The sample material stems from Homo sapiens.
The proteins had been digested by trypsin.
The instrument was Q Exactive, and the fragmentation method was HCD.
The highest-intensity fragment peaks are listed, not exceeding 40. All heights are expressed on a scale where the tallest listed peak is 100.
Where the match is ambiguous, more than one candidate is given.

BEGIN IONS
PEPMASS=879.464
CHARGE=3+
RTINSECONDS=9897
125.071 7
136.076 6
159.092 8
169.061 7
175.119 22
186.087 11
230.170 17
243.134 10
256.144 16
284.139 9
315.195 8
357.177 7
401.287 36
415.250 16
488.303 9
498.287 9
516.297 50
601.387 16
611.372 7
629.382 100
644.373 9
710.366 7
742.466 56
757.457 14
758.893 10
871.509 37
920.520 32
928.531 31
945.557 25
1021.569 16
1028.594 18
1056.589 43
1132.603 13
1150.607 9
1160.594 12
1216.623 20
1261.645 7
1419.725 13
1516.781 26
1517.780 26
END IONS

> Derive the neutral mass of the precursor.
2635.370 Da, i.e. (m/z − 1.00728) × 3.

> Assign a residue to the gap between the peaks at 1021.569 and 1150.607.
The residue matching the gap of 129.038 is glutamate (E), residue mass 129.043.

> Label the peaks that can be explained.
175.119 y1
401.287 y3
644.373 y5
757.457 y6
920.520 y7
1021.569 y8
1150.607 y9
415.250 b2
516.297 b3
629.382 b4
742.466 b5
871.509 b6
928.531 b7
1056.589 b8
1132.603 y9-H2O
1419.725 y11-CH4SO
1516.781 y12-CH4SO
498.287 b3-H2O
611.372 b4-H2O
488.303 a3
601.387 a4
1028.594 a8
186.087 internal-GQ
243.134 internal-LE
256.144 internal-PW-CO
284.139 internal-PW
357.177 internal-LQD
136.076 Y immonium
159.092 W immonium
230.170 tag ion
1517.780 y12-CH4SO 13C

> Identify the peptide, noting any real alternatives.
1. (tmt)-GQTLLEGQPWM(ox)ETYLQDILR 90%

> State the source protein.
Collagen alpha-6(VI) chain (COL6A6, A6NMZ7), residues 1200 to 1219.

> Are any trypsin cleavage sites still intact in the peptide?
Missed cleavages: none.

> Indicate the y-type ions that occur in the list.
y1, y3, y5, y6, y7, y8 and y9.